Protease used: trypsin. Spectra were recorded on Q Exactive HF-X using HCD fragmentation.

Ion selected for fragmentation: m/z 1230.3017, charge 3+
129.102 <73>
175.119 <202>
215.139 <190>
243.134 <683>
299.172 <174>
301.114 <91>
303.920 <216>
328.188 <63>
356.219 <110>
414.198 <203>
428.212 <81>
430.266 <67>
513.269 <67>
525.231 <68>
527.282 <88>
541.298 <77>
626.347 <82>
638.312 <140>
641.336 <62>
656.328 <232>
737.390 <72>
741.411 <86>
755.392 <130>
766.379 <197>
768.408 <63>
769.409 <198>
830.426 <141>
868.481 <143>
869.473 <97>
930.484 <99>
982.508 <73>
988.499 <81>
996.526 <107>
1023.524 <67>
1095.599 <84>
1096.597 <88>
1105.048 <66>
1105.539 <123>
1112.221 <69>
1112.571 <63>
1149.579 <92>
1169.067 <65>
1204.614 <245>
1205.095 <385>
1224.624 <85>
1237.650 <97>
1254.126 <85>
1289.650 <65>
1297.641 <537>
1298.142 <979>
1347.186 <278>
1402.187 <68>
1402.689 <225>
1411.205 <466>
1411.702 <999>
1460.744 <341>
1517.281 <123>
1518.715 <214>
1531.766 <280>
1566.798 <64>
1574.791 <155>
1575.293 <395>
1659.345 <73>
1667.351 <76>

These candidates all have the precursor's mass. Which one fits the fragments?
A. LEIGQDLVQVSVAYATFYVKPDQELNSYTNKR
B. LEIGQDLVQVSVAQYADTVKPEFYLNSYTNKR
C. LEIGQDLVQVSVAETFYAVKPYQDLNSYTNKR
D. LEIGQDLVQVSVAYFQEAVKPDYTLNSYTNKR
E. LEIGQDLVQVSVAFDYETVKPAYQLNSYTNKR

Answer B: LEIGQDLVQVSVAQYADTVKPEFYLNSYTNKR. b and y ions with a match: 20 for A, 26 for B, 20 for C, 20 for D and 20 for E.

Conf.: firm, 99%
Fragment matches:
y1: 175.12
a2: 215.14
b2: 243.13
int(IGQ): 299.17
int(GQD): 301.11
int(DLV): 328.19
b3: 356.22
int(IGQD): 414.20
int(EIGQ): 428.21
b5: 541.30
b6-H2O: 638.31
b6: 656.33
a7: 741.41
y12^2: 766.38
y6: 768.41
b7: 769.41
y13^2: 830.43
b8: 868.48
y15^2: 930.48
b9: 996.53
y17^2: 1023.52
b10: 1095.60
b10 isotope: 1096.60
y18^2: 1105.05
y19^2: 1169.07
y20^2: 1204.61
precursor-NH3^3: 1224.62
y21^2: 1254.13
y22^2: 1297.64
y22^2 isotope: 1298.14
y23^2: 1347.19
y24-H2O^2: 1402.19
y24-NH3^2: 1402.69
y24^2: 1411.21
y24^2 isotope: 1411.70
y25^2: 1460.74
y26^2: 1517.28
y12: 1531.77
y27^2: 1574.79
y27^2 isotope: 1575.29
y29^2: 1667.35